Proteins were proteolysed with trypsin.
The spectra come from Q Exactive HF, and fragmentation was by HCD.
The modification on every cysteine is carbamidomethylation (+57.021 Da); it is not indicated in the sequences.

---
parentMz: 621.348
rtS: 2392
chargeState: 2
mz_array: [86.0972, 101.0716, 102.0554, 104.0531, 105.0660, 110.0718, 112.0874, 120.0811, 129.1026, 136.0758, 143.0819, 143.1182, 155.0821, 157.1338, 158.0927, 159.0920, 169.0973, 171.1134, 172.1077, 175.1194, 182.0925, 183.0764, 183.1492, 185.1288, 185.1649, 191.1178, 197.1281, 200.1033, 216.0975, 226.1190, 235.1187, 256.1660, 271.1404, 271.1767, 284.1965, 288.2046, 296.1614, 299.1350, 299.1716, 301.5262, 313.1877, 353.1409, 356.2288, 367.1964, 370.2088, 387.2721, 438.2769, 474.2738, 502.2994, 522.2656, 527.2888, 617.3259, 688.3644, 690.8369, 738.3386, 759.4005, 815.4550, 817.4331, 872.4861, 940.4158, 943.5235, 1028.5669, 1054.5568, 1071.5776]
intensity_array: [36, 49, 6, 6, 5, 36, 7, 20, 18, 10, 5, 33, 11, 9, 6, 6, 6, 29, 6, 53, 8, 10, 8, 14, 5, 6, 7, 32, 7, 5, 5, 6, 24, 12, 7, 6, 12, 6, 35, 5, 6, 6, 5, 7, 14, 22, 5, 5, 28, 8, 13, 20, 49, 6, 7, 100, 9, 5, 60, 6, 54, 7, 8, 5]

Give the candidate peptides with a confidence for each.
VAQALAADDVLR (0.99)

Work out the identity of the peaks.
  759.4005 y7
  872.4861 y8
  943.5235 y9
  175.1194 y1
  688.3644 y6
  101.0716 immonium Q
  86.0972 immonium L/I
  299.1716 b3
  143.1182 a2
  200.1033 int. AQ
  171.1134 b2
  502.2994 y4
  271.1404 int. AQA
  387.2721 y3
  617.3259 y5
  370.2088 b4
  185.1288 int. AL
  527.2888 y10-H2O^2
  271.1767 a3
  157.1338 int. AL-CO
  1054.5568 y10-NH3
  112.0874 immonium R-NH3
  158.0927 y1-NH3
  313.1877 int. QAL
  172.1077 int. AQ-CO
  256.1660 int. ALA
  288.2046 y2
  1071.5776 y10
  143.0819 int. AA

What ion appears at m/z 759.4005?
mz=759.4005; ion=y7; description=the last 7 residues (AADDVLR), charge 1+

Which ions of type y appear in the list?
y1, y2, y3, y4, y5, y6, y7, y8, y9 and y10.

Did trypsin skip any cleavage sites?
No missed cleavages.